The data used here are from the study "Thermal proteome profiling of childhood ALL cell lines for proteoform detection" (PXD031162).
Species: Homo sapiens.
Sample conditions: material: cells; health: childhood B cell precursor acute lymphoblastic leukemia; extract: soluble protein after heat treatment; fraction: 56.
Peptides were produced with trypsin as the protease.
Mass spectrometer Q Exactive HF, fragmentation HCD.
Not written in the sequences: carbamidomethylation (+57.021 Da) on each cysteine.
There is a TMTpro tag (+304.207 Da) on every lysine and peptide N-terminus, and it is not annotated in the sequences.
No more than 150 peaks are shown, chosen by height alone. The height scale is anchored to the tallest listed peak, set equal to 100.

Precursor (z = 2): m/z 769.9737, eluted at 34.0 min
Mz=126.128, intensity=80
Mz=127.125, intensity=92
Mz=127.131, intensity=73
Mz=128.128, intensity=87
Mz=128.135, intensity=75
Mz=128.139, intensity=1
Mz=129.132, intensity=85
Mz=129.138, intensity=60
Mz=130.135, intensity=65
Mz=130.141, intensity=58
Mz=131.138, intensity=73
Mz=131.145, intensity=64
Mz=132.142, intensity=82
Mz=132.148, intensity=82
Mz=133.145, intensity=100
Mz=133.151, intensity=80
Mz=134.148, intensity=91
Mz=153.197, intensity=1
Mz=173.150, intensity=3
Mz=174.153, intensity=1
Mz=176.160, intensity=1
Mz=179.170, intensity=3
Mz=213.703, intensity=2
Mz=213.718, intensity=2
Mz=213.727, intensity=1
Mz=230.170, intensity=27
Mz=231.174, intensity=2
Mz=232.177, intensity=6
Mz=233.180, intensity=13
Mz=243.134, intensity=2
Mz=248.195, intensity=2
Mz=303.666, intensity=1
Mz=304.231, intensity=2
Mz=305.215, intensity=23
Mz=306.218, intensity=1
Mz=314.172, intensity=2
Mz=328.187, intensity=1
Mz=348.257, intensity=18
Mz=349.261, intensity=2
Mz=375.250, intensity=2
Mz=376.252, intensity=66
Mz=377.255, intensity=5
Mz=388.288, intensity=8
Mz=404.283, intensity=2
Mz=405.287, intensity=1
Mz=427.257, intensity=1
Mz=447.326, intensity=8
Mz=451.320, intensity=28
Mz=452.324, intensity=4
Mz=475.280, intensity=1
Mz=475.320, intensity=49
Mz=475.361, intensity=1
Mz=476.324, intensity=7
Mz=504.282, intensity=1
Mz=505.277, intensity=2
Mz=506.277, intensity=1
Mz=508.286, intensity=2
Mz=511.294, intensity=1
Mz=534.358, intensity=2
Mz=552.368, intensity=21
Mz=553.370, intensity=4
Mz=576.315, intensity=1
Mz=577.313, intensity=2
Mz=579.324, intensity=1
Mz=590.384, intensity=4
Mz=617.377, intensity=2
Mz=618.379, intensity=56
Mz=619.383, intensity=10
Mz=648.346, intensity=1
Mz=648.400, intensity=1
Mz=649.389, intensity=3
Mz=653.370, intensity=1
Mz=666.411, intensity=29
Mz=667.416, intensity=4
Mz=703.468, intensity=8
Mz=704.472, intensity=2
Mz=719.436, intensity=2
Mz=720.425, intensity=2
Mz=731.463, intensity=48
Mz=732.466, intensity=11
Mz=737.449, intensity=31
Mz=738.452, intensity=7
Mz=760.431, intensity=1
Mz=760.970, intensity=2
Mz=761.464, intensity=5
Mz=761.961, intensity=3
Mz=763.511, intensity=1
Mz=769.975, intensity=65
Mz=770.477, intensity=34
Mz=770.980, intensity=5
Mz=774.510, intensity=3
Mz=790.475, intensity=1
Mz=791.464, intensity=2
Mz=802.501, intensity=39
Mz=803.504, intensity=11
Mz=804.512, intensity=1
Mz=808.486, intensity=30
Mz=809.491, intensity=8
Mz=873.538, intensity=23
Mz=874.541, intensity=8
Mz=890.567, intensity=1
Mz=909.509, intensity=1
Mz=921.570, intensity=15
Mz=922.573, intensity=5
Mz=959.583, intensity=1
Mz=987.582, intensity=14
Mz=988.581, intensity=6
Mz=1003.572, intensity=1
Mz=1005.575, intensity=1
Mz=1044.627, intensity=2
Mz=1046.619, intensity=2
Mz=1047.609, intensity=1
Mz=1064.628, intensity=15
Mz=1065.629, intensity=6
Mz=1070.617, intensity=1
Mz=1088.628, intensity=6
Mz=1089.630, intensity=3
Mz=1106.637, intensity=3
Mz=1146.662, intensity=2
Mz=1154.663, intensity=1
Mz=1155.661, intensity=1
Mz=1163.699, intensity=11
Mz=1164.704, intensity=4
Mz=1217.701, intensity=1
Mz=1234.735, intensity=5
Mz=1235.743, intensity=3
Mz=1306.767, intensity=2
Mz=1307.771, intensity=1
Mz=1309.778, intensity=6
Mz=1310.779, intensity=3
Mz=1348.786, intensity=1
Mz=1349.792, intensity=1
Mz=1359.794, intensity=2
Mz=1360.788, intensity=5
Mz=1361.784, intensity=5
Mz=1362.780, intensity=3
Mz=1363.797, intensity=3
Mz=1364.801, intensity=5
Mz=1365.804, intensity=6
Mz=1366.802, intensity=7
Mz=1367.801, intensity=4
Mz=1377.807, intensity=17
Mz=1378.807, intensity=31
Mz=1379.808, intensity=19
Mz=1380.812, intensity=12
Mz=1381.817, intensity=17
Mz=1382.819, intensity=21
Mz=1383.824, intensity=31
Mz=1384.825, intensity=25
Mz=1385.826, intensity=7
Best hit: AVE[+14.0157]LAANTK (confidence 0.90)
Modified residues: methylation on E3
Formula: C56[13C]14H121N13[15N]4O20
Calculated monoisotopic mass: 1537.9325 Da
Error: +0.2 ppm
Bonds covered: 8 of 8
Source protein: Transketolase (TKT, P29401)
Protein positions: 457-465
Organism: Homo sapiens
Precursor neutral mass: 1537.933 Da
Order not shown by the fragments: none
Annotated peaks: 126.128 (reporter) | 127.125 (reporter) | 127.131 (reporter) | 128.128 (reporter) | 128.135 (reporter) | 128.139 (reporter) | 129.132 (reporter) | 129.138 (reporter) | 130.135 (reporter) | 130.141 (reporter) | 131.138 (reporter) | 131.145 (reporter) | 132.142 (reporter) | 132.148 (reporter) | 133.145 (reporter) | 133.151 (reporter) | 134.148 (reporter) | 243.134 (internal-VE[+14.0157]) | 305.215 (intact tag) | 306.218 (intact tag iso1) | 328.187 (internal-E[+14.0157]LA) | 348.257 (a1) | 349.261 (a1 iso1) | 376.252 (b1) | 377.255 (b1 iso1) | 427.257 (internal-VE[+14.0157]LA) | 447.326 (a2) | 451.320 (y1) | 452.324 (y1 iso1) | 475.320 (b2) | 476.324 (b2 iso1) | 534.358 (y2-H2O) | 552.368 (y2) | 553.370 (y2 iso1) | 590.384 (a3) | 618.379 (b3) | 619.383 (b3 iso1) | 648.400 (y3-H2O) | 649.389 (y3-NH3) | 666.411 (y3) | 667.416 (y3 iso1) | 703.468 (a4) | 704.472 (a4 iso1) | 719.436 (y4-H2O) | 720.425 (y4-NH3) | 731.463 (b4) | 732.466 (b4 iso1) | 737.449 (y4) | 738.452 (y4 iso1) | 760.970 (precursor-H2O++) | 761.464 (precursor-NH3++) | 761.961 (precursor-NH3++ iso1) | 769.975 (precursor++) | 770.477 (precursor++ iso1) | 770.980 (precursor++ iso2) | 774.510 (a5) | 790.475 (y5-H2O) | 791.464 (y5-NH3) | 802.501 (b5) | 803.504 (b5 iso1) | 804.512 (b5 iso2) | 808.486 (y5) | 809.491 (y5 iso1) | 873.538 (b6) | 874.541 (b6 iso1) | 921.570 (y6) | 922.573 (y6 iso1) | 959.583 (a7) | 987.582 (b7) | 988.581 (b7 iso1) | 1046.619 (y7-H2O) | 1047.609 (y7-NH3) | 1064.628 (y7) | 1065.629 (y7 iso1) | 1070.617 (b8-H2O) | 1088.628 (b8) | 1089.630 (b8 iso1) | 1146.662 (y8-NH3) | 1163.699 (y8) | 1164.704 (y8 iso1)